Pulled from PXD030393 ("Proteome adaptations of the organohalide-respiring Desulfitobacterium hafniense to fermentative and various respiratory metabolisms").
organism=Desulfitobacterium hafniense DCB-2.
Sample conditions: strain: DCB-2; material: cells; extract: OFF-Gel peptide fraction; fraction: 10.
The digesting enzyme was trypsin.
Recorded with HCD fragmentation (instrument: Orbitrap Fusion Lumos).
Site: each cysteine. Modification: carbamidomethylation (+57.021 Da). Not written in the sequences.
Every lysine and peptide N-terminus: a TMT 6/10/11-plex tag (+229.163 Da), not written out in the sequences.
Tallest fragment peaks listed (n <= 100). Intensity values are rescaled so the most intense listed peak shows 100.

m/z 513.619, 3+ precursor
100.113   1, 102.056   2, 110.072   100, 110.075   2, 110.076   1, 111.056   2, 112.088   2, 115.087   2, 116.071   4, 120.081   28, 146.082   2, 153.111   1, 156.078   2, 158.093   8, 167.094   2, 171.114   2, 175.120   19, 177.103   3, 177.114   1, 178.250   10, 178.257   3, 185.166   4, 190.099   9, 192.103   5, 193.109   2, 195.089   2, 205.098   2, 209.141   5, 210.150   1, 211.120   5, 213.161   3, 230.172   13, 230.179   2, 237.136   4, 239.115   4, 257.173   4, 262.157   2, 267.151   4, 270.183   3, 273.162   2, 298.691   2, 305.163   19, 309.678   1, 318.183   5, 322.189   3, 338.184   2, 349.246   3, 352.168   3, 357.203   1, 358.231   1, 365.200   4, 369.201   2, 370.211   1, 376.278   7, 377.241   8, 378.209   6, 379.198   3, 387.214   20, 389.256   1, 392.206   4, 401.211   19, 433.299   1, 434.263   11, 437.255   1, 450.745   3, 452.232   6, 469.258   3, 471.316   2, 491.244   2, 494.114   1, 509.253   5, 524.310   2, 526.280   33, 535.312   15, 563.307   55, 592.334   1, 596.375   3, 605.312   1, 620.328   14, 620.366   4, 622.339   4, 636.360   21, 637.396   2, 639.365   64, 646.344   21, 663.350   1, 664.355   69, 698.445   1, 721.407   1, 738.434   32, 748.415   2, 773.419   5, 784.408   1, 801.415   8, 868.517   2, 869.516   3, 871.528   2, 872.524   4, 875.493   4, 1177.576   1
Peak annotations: 175.120 -> y1 +R; 322.189 -> y2 +F; 469.258 -> y3 +F; 526.280 -> y4 +G; 639.365 -> y5 +I; 738.434 -> y6 +V; 875.493 -> y7 +H; 369.201 -> y9 3+ +ET; 377.241 -> b1 +F; 434.263 -> b2 +G; 563.307 -> b3 +E; 664.355 -> b4 +T; 801.415 -> b5 +H; 401.211 -> b5 2+; 450.745 -> b6 2+ +V; 158.093 -> y1-NH3; 305.163 -> y2-NH3; 452.232 -> y3-NH3; 509.253 -> y4-NH3; 622.339 -> y5-NH3; 721.407 -> y6-NH3; 646.344 -> b4-H2O; 392.206 -> b5-H2O 2+; 349.246 -> a1; 535.312 -> a3; 636.360 -> a4; 773.419 -> a5; 171.114 -> int. IG; 177.103 -> int. GF-CO; 185.166 -> int. VI-CO; 205.098 -> int. GF; 209.141 -> int. HV-CO; 211.120 -> int. TH-CO; 213.161 -> int. VI; 237.136 -> int. HV; 239.115 -> int. TH; 270.183 -> int. VIG; 318.183 -> int. IGF; 338.184 -> int. THV; 352.168 -> int. GFF; 102.056 -> E immonium; 110.072 -> H immonium; 112.088 -> R-NH3 immonium; 120.081 -> F immonium; 230.172 -> whole tag
Suggested sequence: FGETHVIGFFR 99%
Molecular formula: C71[13C]4H108N17[15N]O17
Calculated monoisotopic mass: 1537.8244 Da
Explained intensity: 79%
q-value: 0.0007
Protein match: Nudix hydrolase domain-containing protein (Dhaf_3823, B8FRS9)
Protein's organism: Desulfitobacterium hafniense
Measured neutral mass: 1537.835 Da
Stretches of unproven order: none